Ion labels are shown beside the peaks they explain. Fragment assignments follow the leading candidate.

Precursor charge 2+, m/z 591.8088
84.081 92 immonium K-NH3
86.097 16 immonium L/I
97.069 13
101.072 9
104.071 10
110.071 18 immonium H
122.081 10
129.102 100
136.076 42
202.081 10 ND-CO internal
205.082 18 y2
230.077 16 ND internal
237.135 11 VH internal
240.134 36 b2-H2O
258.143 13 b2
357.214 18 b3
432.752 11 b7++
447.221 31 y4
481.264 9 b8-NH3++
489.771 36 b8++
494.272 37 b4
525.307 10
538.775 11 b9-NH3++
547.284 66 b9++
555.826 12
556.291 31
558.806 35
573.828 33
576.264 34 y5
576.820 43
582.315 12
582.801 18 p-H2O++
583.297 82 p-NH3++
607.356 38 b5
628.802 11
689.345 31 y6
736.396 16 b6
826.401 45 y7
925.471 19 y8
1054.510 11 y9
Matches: {"KEVHIEKNDA": "99%"}
Modifications: none
Formula: C50H83N15O18
Explained intensity: 67%
Cleavages seen: 9 of 9
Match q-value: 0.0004

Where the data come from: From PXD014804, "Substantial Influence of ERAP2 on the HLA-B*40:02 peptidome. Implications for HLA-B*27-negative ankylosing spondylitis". The sample was taken from Homo sapiens. Sample conditions: strain: HMy2.C1R transfected with HLA-B*40:02; material: B lymphoblastoid cells; extract: HLA class I-bound peptides (W6/32 immunoaffinity, acid elution). Digestion: none; peptides measured without protease treatment. MS/MS on Q Exactive, fragmentation by HCD.